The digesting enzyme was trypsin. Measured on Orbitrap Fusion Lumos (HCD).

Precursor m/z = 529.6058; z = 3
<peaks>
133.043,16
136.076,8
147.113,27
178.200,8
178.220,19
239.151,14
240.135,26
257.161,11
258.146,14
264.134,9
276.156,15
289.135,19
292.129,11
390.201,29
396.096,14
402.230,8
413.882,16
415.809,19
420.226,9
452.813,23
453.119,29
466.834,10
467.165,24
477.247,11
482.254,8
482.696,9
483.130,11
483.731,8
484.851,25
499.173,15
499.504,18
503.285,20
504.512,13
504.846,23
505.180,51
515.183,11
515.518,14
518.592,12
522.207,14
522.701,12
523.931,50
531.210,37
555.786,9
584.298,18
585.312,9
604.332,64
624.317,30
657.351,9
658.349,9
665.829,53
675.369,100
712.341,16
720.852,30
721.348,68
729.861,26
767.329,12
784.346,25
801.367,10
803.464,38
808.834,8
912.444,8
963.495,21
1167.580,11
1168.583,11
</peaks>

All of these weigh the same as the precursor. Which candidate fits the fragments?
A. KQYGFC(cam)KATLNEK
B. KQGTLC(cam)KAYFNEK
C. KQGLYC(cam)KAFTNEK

A (KQYGFC(cam)KATLNEK). Number of matched b and y ions: 21 for A, 7 for B and 7 for C.

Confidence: high
Marked peaks: 147.113: y1 +K | 276.156: y2 +E | 390.201: y3 +N | 503.285: y4 +L | 604.332: y5 +T | 675.369: y6 +A | 803.464: y7 +K | 963.495: y8 +C(cam) | 482.254: y8++ | 555.786: y9++ +F | 1167.580: y10 +G | 584.298: y10++ | 665.829: y11++ +Y | 729.861: y12++ +Q | 257.161: b2 +KQ | 420.226: b3 +Y | 477.247: b4 +G | 624.317: b5 +F | 784.346: b6 +C(cam) | 912.444: b7 +K | 720.852: b12++ | 258.146: y2-H2O | 658.349: y6-NH3 | 721.348: y12-NH3++ | 239.151: b2-H2O | 240.135: b2-NH3 | 483.731: b8-NH3++ | 712.341: b12-NH3++ | 523.931: prec-NH3+++ | 264.134: QY-CO internal | 289.135: C(cam)K internal | 292.129: QY internal | 133.043: immonium C(cam) | 136.076: immonium Y | 1168.583: y10 13C